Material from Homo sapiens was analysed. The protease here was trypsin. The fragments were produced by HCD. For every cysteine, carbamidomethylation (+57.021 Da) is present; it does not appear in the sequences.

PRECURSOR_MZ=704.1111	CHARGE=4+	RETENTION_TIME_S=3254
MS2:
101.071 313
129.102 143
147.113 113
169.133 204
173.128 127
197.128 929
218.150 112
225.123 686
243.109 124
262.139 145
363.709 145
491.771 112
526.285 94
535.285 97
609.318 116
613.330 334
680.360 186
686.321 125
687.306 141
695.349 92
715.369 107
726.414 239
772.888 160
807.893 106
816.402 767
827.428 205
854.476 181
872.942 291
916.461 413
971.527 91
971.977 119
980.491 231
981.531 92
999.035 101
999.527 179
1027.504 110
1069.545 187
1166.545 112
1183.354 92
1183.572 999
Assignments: 816.402 y15++, 916.461 y17++, 613.330 b5+, 101.071 immonium Q, 872.942 y16++, 726.414 b6+, 980.491 y18++, 854.476 b7+, 772.888 y14++, 363.709 b6++, 129.102 y1-H2O+, 971.977 y18-NH3++, 147.113 y1+, 491.771 b8++, 218.150 y2+, 715.369 y13++, 807.893 y15-NH3++, 535.285 b9++, 526.285 b9-H2O++
Best match: [Acetyl]-KQISNLQQSISDAEQRGENALKDAK
Probability correct: 0.90
PTMs: acetylation on the N-terminus; Elemental formula: C116H197N37O44; Calculated monoisotopic mass: 2812.4315 Da; Share of listed intensity explained: 45%; Bond coverage: 10 of 24; Species: Homo sapiens; Order taken from the database: K1-N5, A13-D23